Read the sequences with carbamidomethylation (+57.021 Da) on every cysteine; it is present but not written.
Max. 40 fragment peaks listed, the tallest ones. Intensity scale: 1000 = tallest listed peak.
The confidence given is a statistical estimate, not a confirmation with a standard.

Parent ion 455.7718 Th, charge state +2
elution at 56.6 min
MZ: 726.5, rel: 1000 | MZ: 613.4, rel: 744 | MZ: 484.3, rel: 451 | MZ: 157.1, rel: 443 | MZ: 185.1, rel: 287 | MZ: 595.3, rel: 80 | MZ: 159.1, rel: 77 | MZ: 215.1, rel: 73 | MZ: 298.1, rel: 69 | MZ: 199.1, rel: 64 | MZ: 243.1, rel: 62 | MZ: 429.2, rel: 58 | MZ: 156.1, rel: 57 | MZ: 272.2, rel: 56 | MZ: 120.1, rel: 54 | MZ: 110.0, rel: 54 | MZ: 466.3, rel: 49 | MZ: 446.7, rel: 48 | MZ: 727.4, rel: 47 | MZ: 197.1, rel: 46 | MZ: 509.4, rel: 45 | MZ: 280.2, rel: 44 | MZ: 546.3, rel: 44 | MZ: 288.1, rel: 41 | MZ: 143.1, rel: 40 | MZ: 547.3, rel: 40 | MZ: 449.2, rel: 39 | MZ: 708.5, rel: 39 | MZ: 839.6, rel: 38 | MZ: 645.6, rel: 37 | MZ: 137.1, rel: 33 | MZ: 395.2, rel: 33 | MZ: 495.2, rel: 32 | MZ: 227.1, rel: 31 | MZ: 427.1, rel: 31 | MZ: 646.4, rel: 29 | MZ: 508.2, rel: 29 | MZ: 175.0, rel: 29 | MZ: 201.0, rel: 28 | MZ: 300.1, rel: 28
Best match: ALIEWIR(+10.01) (secure)
Modified residues: a heavy SILAC label on R7
Elemental formula: C37[13C]6H69N7[15N]4O10
Error: -2.3 ppm
From protein: Carboxypeptidase D (CPD, O75976)
Taxon: Homo sapiens
Precursor neutral mass: 909.529 Da
Annotation:
  157.1 a2
  159.1 imm W
  185.1 y1 or b2
  466.3 y3-H2O
  484.3 y3
  595.3 b5-H2O or y4-H2O
  613.4 y4
  726.5 y5
  727.4 y5 isotope
  839.6 y6

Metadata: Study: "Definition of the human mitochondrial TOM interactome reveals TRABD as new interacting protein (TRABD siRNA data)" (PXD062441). The biological source of the sample is Homo sapiens. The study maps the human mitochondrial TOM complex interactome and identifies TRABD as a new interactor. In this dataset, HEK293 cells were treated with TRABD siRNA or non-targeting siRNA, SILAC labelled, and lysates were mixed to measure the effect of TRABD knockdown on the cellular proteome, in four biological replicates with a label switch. The sample: strain: HEK293 Flp-In T-REx; material: whole cell lysate; medium: SILAC DMEM high glucose with 10% dialyzed FBS; time: 72 h after siRNA transfection; silac mix: TRABD siRNA versus non-targeting siRNA. The digestion used trypsin. MS2 spectra: HCD, acquired on Orbitrap Ascend. Fragment tolerance: 0.5 m/z.